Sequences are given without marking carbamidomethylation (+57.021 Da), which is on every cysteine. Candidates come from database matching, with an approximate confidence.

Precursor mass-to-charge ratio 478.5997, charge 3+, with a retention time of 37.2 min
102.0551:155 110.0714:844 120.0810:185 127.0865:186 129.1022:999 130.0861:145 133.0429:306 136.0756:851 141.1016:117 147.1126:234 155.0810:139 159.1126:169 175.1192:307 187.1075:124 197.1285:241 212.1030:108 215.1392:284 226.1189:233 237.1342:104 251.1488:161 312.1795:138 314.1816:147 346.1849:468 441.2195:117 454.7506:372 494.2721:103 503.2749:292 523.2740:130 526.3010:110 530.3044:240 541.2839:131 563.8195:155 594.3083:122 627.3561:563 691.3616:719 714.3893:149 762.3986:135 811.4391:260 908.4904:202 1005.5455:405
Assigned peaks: 175.12 y1+ +R, 530.30 y4+ +NLQ, 627.36 y5+ +P, 314.18 y5++, 714.39 y6+ +S, 811.44 y7+ +P, 908.49 y8+ +P, 454.75 y8++, 1005.55 y9+ +P, 503.27 y9++, 187.11 b2+ +VS, 526.30 b5+ +NKP, 312.18 b6++ +P, 494.27 y9-H2O++, 159.11 a2+
Leading candidate: VSNKPPPSPNLQR
ID confidence: secure, 99%
Mass error: -1.0 ppm | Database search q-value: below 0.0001 | Measured neutral mass: 1432.777 Da

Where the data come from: The sample was obtained from Dreissena rostriformis bugensis. Proteins were proteolysed with trypsin. The instrument used was Q Exactive HF-X.